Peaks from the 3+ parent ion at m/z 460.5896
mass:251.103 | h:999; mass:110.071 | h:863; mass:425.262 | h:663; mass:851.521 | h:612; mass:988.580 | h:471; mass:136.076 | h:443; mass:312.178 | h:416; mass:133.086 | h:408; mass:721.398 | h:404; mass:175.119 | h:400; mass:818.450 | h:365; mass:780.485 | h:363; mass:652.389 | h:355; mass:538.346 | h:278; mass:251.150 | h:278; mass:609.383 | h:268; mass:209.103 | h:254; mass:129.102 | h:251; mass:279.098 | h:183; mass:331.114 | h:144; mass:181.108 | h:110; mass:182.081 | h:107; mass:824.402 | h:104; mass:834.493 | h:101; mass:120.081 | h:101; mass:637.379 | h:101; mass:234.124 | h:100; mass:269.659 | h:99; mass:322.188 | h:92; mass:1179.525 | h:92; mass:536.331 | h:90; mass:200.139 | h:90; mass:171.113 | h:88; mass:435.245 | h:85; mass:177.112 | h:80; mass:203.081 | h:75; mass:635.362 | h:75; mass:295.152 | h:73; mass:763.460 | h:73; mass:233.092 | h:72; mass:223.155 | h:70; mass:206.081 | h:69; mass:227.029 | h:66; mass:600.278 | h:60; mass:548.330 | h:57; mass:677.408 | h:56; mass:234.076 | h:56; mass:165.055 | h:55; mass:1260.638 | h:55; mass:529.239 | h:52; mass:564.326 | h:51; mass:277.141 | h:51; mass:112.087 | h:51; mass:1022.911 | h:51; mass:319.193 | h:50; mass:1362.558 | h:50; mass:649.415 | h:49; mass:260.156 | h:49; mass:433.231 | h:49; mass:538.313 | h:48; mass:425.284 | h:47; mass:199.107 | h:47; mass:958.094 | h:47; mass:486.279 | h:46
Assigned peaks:
- 175.12: y1 +R
- 312.18: y2 +H
- 425.26: y3 +I
- 538.35: y4 +I
- 652.39: y5 +N
- 780.49: y6 +K
- 851.52: y7 +A
- 988.58: y8 +H
- 279.10: b2 +DY
- 529.24: b4 +LH
- 600.28: b5 +A
- 295.15: y2-NH3
- 635.36: y5-NH3
- 763.46: y6-NH3
- 834.49: y7-NH3
- 486.28: y8-NH3(2+)
- 824.40: b7-H2O
- 251.10: a2
- 181.11: internal HA-CO
- 200.14: internal AK
- 209.10: internal HA
- 223.16: internal LH-CO
- 251.15: internal LH
- 322.19: internal LHA
- 110.07: imm. H
- 112.09: imm. R-NH3
- 136.08: imm. Y
Match: DYLHAKNIIHR
Probability: 99%
PTMs: none
Bond coverage: 9 of 10
Precursor neutral mass: 1378.747 Da

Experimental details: The sample is from Homo sapiens. Recorded for this sample: material: lung tumor tissue; clinical group: non-small cell lung carcinoma; extract: MHC class I immunoprecipitation (W6/32), eluted peptides. Enzyme field: none; sample not digested. Note that the instrument was orbitrap.